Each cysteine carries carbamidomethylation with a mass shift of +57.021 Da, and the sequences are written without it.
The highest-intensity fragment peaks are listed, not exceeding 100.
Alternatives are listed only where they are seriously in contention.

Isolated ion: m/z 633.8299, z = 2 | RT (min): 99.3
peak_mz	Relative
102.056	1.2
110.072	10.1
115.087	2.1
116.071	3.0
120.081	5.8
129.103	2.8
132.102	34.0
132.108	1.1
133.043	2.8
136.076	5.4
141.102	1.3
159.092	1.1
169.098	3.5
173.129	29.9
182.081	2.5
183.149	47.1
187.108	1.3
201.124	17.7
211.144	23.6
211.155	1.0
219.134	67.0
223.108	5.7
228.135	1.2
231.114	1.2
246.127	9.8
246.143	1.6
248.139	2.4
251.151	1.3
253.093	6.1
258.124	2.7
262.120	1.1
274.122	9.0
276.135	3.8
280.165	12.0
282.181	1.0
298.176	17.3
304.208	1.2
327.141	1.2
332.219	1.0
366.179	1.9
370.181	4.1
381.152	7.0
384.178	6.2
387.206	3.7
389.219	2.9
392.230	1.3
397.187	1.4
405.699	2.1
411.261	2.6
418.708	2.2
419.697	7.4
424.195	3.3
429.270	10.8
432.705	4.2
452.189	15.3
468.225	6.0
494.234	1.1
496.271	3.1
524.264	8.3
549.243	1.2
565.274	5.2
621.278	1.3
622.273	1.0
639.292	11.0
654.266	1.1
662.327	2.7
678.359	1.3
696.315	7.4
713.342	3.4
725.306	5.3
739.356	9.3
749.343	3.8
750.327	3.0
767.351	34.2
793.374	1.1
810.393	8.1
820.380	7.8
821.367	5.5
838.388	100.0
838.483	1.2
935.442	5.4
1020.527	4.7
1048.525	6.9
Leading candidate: CLIHDGAAPISL
Certainty: 0.99
Modified residues: only the fixed ones | Chemical formula: C55H91N15O17S | Monoisotopic mass: 1265.6438 Da | Cleavages seen: 10 of 11 | Source protein: Basement membrane-specific heparan sulfate proteoglycan core protein (HSPG2, P98160)
Identified fragments: 110.072 (H immonium), 132.102 (y1), 133.043 (a1), 141.102 (AP-CO internal), 169.098 (AP internal), 183.149 (PI-CO internal), 201.124 (y2-H2O), 211.144 (PI internal), 219.134 (y2), 246.127 (a2), 251.151 (IH internal), 253.093 (HD internal), 274.122 (b2), 280.165 (PIS-H2O internal), 282.181 (API internal), 298.176 (PIS internal), 332.219 (y3), 366.179 (IHD internal), 381.152 (HDGA internal), 384.178 (b7++), 387.206 (b3), 411.261 (y4-H2O), 419.697 (b8++), 429.270 (y4), 468.225 (b9++), 496.271 (a4), 524.264 (b4), 621.278 (b5-H2O), 639.292 (b5), 696.315 (b6), 739.356 (a7), 749.343 (b7-H2O), 767.351 (b7), 810.393 (a8), 820.380 (b8-H2O), 838.388 (b8), 935.442 (b9), 1020.527 (a10), 1048.525 (b10)

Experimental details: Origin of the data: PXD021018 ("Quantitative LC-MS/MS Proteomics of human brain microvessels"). Sample: Homo sapiens. Sample details: material: brain microvessels; extract: tryptic peptides (FASP). The proteins were cleaved with trypsin. Instrument: Q Exactive HF (fragmentation by HCD).